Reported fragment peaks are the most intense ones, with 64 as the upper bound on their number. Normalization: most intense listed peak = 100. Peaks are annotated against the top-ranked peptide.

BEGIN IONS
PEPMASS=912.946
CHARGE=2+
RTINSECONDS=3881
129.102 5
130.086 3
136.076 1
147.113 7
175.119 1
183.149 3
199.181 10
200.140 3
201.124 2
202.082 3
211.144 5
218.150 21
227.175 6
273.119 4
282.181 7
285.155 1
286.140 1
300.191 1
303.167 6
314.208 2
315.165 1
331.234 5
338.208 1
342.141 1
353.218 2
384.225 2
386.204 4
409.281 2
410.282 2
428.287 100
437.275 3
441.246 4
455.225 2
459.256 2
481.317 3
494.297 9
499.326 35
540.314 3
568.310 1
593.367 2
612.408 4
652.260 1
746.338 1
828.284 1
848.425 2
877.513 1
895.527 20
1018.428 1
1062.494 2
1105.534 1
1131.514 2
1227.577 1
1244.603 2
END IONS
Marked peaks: y1 (147.113); y2 (218.150); y3 (331.234); y4 (428.287); y5 (499.326); y6 (612.408); b2 (227.175); b3 (314.208); b10 (1062.494); y1-H2O (129.102); y1-NH3 (130.086); y2-H2O (200.140); y2-NH3 (201.124); b6-H2O (568.310); a2 (199.181); int PL-CO (183.149); int SN (202.082); int PL (211.144); int SNA (273.119); int LAP (282.181); int ISN (315.165); int APLA (353.218); int ISNA (386.204)
Candidate: IISNASC(cam)TTNC(triox)LAPLAK
How sure: 85%
Mods: carbamidomethylation on C7 and trioxidation on C11 | Chemical formula: C74H129N21O28S2 | Theoretical neutral mass: 1823.8757 Da | Bond coverage: 9 of 16 | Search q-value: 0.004 | Order not fixed by the main ion series: N4-N10

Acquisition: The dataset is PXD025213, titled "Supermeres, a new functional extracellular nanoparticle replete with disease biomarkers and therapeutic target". The sample material stems from Homo sapiens. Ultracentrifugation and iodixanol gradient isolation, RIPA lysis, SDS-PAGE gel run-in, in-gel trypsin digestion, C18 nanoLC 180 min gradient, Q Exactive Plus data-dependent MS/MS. Proteolysis was carried out with trypsin. Precursors were fragmented using HCD; instrument: Q Exactive Plus.